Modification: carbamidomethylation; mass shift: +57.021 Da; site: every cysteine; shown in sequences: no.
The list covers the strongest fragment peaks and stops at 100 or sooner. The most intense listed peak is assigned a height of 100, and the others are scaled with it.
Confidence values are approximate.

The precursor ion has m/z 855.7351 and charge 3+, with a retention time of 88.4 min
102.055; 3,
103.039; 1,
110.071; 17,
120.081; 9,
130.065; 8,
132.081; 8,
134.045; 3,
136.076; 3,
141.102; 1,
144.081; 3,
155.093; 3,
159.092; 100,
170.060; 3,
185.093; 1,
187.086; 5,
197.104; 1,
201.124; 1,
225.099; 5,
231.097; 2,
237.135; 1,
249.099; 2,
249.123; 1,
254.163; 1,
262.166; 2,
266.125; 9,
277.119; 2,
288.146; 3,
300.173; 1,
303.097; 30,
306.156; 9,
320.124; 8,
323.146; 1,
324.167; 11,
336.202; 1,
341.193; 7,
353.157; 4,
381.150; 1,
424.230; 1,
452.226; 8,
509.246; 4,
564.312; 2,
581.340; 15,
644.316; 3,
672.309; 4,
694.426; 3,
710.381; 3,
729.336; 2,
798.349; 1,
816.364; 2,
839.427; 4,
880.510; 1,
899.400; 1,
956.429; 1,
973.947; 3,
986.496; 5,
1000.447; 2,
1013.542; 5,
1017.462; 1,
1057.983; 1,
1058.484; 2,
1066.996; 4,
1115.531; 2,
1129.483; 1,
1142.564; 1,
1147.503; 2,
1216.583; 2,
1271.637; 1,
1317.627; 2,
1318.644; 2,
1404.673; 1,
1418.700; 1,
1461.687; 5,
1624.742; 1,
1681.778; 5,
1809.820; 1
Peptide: VSHQGYGSTTEFEEPRVIDLWD
Probability: 0.99
Lower-ranked matches: nothing close
Formula: C114H165N29O39; Error: +0.6 ppm; Cleavages seen: 12 of 21; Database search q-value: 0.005; Precursor neutral mass: 2564.183 Da; Specificity: one end was not made by the enzyme
What each peak is: 159.092 is Imm-W | 110.071 is Imm-H | 581.340 is internal PRVID | 324.167 is b3 | 266.125 is internal HQ | 120.081 is Imm-F | 306.156 is b3-H2O | 452.226 is b4 | 320.124 is y2 | 1013.542 is y8 | 225.099 is internal SH | 509.246 is b5 | 672.309 is b6 | 1066.996 is b19^2 | 353.157 is internal SHQ | 134.045 is y1 | 644.316 is a6 | 102.055 is Imm-E | 136.076 is Imm-Y | 694.426 is internal PRVIDL | 729.336 is b7 | 1000.447 is b10-H2O | 1058.484 is b19-NH3^2 | 816.364 is b8 | 1147.503 is b11 | 1216.583 is b21^2 | 277.119 is internal EF | 231.097 is internal TE | 424.230 is a4 | 323.146 is internal HQG | 249.123 is internal EF-CO | 1129.483 is b11-H2O | 254.163 is internal PR | 798.349 is b8-H2O | 300.173 is internal LW | 899.400 is b9-H2O | 1418.700 is y11 | 1057.983 is b19-H2O^2 | 1271.637 is y10 | 197.104 is internal SH-CO

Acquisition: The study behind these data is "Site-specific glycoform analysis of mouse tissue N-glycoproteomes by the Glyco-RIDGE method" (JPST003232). The sample comes from Mus musculus. The sample: material: stomach. The protease here was trypsin. The data come from LTQ Orbitrap Velos.